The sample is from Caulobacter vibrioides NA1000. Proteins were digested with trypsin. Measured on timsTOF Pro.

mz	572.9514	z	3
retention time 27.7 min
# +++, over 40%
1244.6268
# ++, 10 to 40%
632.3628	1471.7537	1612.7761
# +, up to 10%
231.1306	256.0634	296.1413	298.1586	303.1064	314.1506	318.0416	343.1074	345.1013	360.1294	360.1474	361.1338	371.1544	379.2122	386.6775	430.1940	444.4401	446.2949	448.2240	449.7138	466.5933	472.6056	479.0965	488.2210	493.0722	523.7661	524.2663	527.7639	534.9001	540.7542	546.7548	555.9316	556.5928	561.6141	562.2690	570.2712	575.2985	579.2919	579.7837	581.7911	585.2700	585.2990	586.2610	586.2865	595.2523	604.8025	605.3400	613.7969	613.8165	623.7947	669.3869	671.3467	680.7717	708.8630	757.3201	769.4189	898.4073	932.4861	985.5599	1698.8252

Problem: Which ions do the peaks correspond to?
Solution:
231.1306 y2-NH3
303.1064 b3
343.1074 b4-NH3
360.1294 b4
446.2949 y4
523.7661 y9++
570.2712 b6
613.8165 y11-H2O++
632.3628 y6
769.4189 y7
932.4861 y8
1244.6268 y11
1471.7537 y14

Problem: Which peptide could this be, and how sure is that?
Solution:
  NMGGIPTNYHGEVVTK, 99%

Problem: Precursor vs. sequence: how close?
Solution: The mass error is +1.3 ppm, as the calculated m/z is 572.9506.